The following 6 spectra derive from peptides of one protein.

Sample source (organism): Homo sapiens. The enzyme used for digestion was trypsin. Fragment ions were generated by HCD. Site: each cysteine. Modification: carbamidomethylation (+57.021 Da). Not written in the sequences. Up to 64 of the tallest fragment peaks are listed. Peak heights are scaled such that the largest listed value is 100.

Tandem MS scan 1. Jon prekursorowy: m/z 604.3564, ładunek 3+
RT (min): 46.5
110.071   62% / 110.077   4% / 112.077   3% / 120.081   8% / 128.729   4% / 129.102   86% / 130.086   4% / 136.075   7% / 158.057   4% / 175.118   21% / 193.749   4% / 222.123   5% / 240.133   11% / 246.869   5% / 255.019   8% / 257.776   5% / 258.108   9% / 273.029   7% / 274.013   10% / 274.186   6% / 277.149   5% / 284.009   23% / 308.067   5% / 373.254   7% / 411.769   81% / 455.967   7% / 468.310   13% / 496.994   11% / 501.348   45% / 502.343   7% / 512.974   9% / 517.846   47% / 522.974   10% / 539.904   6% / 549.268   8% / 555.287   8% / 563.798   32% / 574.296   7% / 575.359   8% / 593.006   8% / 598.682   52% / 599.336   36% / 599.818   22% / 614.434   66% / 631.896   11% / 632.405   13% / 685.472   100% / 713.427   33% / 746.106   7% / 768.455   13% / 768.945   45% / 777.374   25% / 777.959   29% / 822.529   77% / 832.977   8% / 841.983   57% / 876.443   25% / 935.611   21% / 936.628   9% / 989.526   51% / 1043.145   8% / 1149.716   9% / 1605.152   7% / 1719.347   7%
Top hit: KEQYLDVLHALKVVR
Certainty: confident
Peak assignments:
- 685.472: y6
- 411.769: y7^2+
- 822.529: y7
- 614.434: y5
- 110.071: imm(H)
- 841.983: y14^2+
- 598.682: precursor-17^3+
- 989.526: b8
- 517.846: y9^2+
- 501.348: y4
- 768.945: y13-17^2+
- 713.427: y12^2+
- 563.798: b9^2+
- 876.443: b7
- 777.374: b6
- 175.118: y1
- 935.611: y8
- 468.310: y8^2+
- 768.455: y13-18^2+
- 240.133: b2-18
- 631.896: y11^2+
- 1149.716: y10
- 258.108: EQ internal
- 575.359: y10^2+
- 555.287: b9-17^2+
- 832.977: y14-18^2+
- 549.268: b4
- 373.254: y3
- 136.075: imm(Y)
- 274.186: y2

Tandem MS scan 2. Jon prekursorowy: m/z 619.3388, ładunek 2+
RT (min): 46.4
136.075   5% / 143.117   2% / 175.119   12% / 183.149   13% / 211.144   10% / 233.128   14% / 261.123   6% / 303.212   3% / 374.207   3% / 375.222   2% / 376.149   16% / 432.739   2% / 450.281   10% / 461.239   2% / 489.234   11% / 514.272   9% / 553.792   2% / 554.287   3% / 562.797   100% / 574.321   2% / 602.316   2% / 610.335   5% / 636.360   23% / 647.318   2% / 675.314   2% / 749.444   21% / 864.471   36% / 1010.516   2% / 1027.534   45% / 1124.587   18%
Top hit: LPYDLWFKR
Certainty: confident
Peak assignments:
- 562.797: y8^2+
- 1027.534: y7
- 864.471: y6
- 636.360: y4
- 749.444: y5
- 1124.587: y8
- 376.149: PYD internal
- 233.128: PY-28 internal
- 183.149: a2
- 175.119: y1
- 489.234: b4
- 450.281: y3
- 211.144: b2
- 514.272: y7^2+
- 261.123: PY internal
- 136.075: imm(Y)
- 610.335: precursor-18^2+
- 554.287: y8-17^2+
- 374.207: b3
- 303.212: y2
- 461.239: a4
- 553.792: y8-18^2+
- 375.222: y5^2+
- 574.321: a5
- 432.739: y6^2+
- 675.314: PYDLW internal
- 1010.516: y7-17
- 602.316: b5

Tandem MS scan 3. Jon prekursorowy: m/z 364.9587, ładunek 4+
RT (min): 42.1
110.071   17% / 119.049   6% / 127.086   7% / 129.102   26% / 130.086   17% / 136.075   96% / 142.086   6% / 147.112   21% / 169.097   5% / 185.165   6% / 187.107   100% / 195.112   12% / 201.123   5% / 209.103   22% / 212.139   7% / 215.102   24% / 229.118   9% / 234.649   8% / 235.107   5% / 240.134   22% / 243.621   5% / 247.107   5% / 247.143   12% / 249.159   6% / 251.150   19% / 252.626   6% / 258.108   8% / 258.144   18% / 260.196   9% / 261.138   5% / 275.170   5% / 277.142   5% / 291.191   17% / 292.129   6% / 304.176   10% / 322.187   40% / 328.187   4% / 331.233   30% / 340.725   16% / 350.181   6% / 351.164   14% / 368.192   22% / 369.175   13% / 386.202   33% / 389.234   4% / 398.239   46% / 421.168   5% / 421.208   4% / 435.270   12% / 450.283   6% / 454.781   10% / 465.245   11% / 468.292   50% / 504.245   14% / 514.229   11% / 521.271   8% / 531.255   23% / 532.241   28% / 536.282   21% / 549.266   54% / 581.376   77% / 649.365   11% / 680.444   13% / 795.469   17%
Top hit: KEQYLDVLHALK
Certainty: confident
Peak assignments:
- 187.107: DV-28 internal
- 136.075: imm(Y)
- 581.376: y5
- 549.266: b4
- 468.292: y4
- 398.239: y7^2+
- 322.187: LHA internal
- 386.202: b3
- 331.233: y3
- 532.241: b4-17
- 129.102: y1-18
- 215.102: DV internal
- 531.255: b4-18
- 240.134: b2-18
- 209.103: HA internal
- 368.192: b3-18
- 147.112: y1
- 251.150: LH internal
- 258.144: b2
- 291.191: y5^2+
- 130.086: y1-17
- 795.469: y7
- 110.071: imm(H)
- 340.725: y6^2+
- 680.444: y6
- 369.175: b3-17
- 435.270: LHAL internal
- 465.245: DVLH internal
- 454.781: y8^2+
- 260.196: y2
- 229.118: LD internal
- 234.649: y4^2+
- 521.271: a4
- 258.108: EQ internal
- 450.283: y4-18
- 292.129: QY internal
- 201.123: LD-28 internal
- 421.168: EQY internal
- 328.187: LDV internal
- 389.234: y7-18^2+

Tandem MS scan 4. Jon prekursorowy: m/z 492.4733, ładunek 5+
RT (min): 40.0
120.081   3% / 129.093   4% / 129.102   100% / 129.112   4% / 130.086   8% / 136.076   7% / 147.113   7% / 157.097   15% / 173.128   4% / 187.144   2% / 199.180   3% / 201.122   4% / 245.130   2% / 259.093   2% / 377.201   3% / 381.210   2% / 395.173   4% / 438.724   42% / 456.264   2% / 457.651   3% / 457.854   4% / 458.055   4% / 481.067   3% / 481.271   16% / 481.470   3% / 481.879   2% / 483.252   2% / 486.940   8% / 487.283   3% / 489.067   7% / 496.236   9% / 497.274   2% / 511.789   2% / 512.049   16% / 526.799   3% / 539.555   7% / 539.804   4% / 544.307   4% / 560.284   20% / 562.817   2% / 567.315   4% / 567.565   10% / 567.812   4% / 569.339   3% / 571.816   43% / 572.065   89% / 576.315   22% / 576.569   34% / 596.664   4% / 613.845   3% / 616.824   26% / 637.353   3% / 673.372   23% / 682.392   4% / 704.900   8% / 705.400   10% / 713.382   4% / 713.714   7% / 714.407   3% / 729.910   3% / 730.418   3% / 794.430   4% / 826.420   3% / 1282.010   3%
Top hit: GVEEKKSLEILLKDDRLDTEK
Certainty: confident
Peak assignments:
- 129.102: a2
- 438.724: y7^2+
- 616.824: y10^2+
- 673.372: y11^2+
- 560.284: y9^2+
- 157.097: b2
- 496.236: y8^2+
- 130.086: y1-17
- 486.940: y12^3+
- 147.113: y1
- 489.067: precursor-17^5+
- 201.122: SL internal
- 173.128: SL-28 internal
- 596.664: y15^3+
- 129.112: imm(R)
- 794.430: y13^2+
- 730.418: y12^2+ isotope
- 729.910: y12^2+
- 613.845: b11^2+
- 377.201: y3
- 481.067: y20^5+
- 259.093: EE internal
- 381.210: y6^2+

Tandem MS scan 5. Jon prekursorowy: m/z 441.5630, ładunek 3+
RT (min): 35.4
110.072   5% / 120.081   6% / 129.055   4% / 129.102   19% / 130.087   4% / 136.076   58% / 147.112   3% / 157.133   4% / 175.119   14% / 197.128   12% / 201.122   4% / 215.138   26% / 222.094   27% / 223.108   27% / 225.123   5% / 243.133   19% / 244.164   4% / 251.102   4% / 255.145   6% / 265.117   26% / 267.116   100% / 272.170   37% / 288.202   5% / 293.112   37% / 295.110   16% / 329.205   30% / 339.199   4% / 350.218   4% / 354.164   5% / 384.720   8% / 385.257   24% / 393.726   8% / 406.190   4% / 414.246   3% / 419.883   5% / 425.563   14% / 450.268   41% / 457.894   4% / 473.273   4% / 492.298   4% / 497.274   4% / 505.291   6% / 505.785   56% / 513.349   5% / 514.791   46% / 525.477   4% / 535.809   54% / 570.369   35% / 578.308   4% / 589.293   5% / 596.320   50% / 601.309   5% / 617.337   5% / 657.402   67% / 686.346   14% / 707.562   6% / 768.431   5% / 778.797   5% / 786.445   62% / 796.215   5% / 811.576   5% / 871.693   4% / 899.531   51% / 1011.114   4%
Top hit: MYQ[+0.9840]LESGKLPR
Certainty: confident
Peak assignments:
- 267.116: a2
- 657.402: y6
- 786.445: y7
- 136.076: imm(Y)
- 505.785: y9-18^2+
- 899.531: y8
- 596.320: y10^2+
- 514.791: y9^2+
- 450.268: y8^2+
- 293.112: YQ[+0.9840] internal
- 272.170: y2
- 570.369: y5
- 329.205: y6^2+
- 215.138: Q[+0.9840]L-28 internal
- 265.117: YQ[+0.9840]-28 internal
- 385.257: y3
- 243.133: Q[+0.9840]L internal
- 295.110: b2
- 175.119: y1
- 393.726: y7^2+
- 384.720: y7-18^2+
- 255.145: y2-17
- 513.349: y4
- 768.431: y7-18

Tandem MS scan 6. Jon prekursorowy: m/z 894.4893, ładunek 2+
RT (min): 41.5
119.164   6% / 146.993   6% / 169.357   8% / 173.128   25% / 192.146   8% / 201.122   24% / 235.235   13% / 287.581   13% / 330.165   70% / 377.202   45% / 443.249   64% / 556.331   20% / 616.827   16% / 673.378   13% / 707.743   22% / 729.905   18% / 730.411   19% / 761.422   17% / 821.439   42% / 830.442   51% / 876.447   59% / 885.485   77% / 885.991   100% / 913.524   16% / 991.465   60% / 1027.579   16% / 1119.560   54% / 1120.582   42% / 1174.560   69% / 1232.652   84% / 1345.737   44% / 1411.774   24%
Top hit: SLEILLKDDRLDTEK
Certainty: confident
Peak assignments:
- 885.991: precursor-17^2+
- 1232.652: y10
- 885.485: precursor-18^2+
- 330.165: b3
- 443.249: b4
- 991.465: y8
- 876.447: y7
- 1119.560: y9
- 377.202: y3
- 1345.737: y11
- 821.439: b14^2+
- 173.128: a2
- 201.122: b2
- 1411.774: b12
- 556.331: b5
- 730.411: y12^2+ isotope
- 729.905: y12^2+
- 761.422: y6
- 616.827: y10^2+
- 1027.579: b9
- 673.378: y11^2+

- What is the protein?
  TBC1 domain family member 7 (TBC1D7, Q9P0N9).

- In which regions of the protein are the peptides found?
  GVEEKKSLEILLKDDRLDTEK (21-41), SLEILLKDDRLDTEK (27-41), KEQYLDVLHALK (82-93), KEQYLDVLHALKVVR (82-96), MYQLESGKLPR (111-121), LPYDLWFKR (201-209).

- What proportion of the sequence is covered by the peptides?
  The peptides cover 56 of the 293 residues, i.e. 19%.